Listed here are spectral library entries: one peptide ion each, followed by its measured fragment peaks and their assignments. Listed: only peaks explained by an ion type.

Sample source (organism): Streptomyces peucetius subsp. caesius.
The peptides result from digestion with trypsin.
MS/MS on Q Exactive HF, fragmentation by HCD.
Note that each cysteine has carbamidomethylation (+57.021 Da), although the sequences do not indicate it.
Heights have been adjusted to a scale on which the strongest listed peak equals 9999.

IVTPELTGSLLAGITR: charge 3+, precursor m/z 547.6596
(143.118 m/z, 483) = int. GI-CO
(157.134 m/z, 810) = int. LA-CO
(158.093 m/z, 784) = y(1)-NH3
(171.113 m/z, 595) = int. GI
(173.128 m/z, 447) = int. VT-CO
(175.119 m/z, 2102) = y(1)
(185.129 m/z, 472) = int. LA
(185.165 m/z, 4196) = a(2)
(199.108 m/z, 1278) = int. TP
(201.123 m/z, 563) = int. VT
(213.160 m/z, 2649) = b(2)
(215.139 m/z, 437) = int. LT
(227.103 m/z, 2229) = int. PE
(242.149 m/z, 430) = int. LAG
(254.150 m/z, 441) = int. LTG-H2O
(259.140 m/z, 1739) = y(2)-NH3
(272.161 m/z, 363) = int. LTG
(276.168 m/z, 953) = y(2)
(310.139 m/z, 316) = int. TPE-H2O
(314.208 m/z, 959) = b(3)
(328.150 m/z, 927) = int. TPE
(340.186 m/z, 1798) = int. PEL
(389.252 m/z, 886) = y(3)
(429.246 m/z, 295) = y(4)-NH3
(441.234 m/z, 1047) = int. TPEL
(446.273 m/z, 8383) = y(4)
(517.310 m/z, 9999) = y(5)
(540.301 m/z, 436) = b(5)
(613.367 m/z, 277) = y(6)-NH3
(630.393 m/z, 4748) = y(6)
(653.381 m/z, 566) = b(6)
(743.473 m/z, 758) = y(7)
(793.445 m/z, 288) = b(8)-H2O
(811.456 m/z, 544) = b(8)
(830.503 m/z, 413) = y(8)
(880.479 m/z, 1367) = b(9)-H2O
(887.529 m/z, 1473) = y(9)
(898.485 m/z, 422) = b(9)
(988.573 m/z, 1265) = y(10)
(993.563 m/z, 498) = b(10)-H2O
(1011.572 m/z, 309) = b(10)
(1101.659 m/z, 637) = y(11)
(1230.690 m/z, 300) = y(12)
Confidence: 0.99

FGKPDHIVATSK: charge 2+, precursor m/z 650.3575
(110.072 m/z, 1117) = immonium H
(120.081 m/z, 1160) = immonium F
(129.102 m/z, 9999) = y(1)-H2O
(130.086 m/z, 989) = y(1)-NH3
(147.113 m/z, 888) = y(1)
(234.146 m/z, 926) = y(2)
(335.193 m/z, 597) = y(3)
(350.148 m/z, 456) = int. PDH
(406.230 m/z, 633) = y(4)
(463.230 m/z, 668) = int. PDHI
(484.263 m/z, 524) = y(9)++
(505.298 m/z, 651) = y(5)
(562.298 m/z, 420) = int. PDHIV
(618.374 m/z, 497) = y(6)
(633.333 m/z, 589) = int. PDHIVA
(682.328 m/z, 437) = b(6)
(755.437 m/z, 641) = y(7)
(949.521 m/z, 713) = y(9)-H2O
(967.524 m/z, 2676) = y(9)
Confidence: 0.99

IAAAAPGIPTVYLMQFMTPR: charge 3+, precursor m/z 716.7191
(155.082 m/z, 4574) = int. PG
(157.134 m/z, 3977) = a(2)
(158.094 m/z, 1831) = y(1)-NH3
(169.097 m/z, 3290) = int. AP
(171.113 m/z, 2803) = int. GI
(175.119 m/z, 9999) = y(1)
(181.098 m/z, 4803) = int. PT-H2O
(185.129 m/z, 6125) = b(2)
(199.107 m/z, 2422) = int. PT
(211.144 m/z, 1809) = int. IP
(214.119 m/z, 5970) = int. AAA
(226.120 m/z, 1859) = int. APG
(255.144 m/z, 2528) = y(2)-NH3
(256.166 m/z, 4662) = b(3)
(260.108 m/z, 1715) = int. MQ
(268.166 m/z, 4226) = int. PGI
(272.174 m/z, 8473) = y(2)
(280.165 m/z, 3396) = int. PTV-H2O
(285.156 m/z, 8444) = int. AAAA
(298.178 m/z, 1944) = int. PTV
(327.203 m/z, 4340) = b(4)
(373.221 m/z, 8547) = y(3)
(381.194 m/z, 1459) = y(6)-H2O++
(398.241 m/z, 3483) = b(5)
(504.261 m/z, 4525) = y(4)
(552.318 m/z, 2066) = b(7)
(651.328 m/z, 5092) = y(5)
(665.397 m/z, 4485) = b(8)
(762.361 m/z, 1694) = y(6)-NH3
(779.383 m/z, 7510) = y(6)
(910.429 m/z, 7888) = y(7)
(1023.508 m/z, 3322) = y(8)
(1186.577 m/z, 4725) = y(9)
(1285.660 m/z, 1791) = y(10)
(1483.738 m/z, 4063) = y(12)
Confidence: 0.95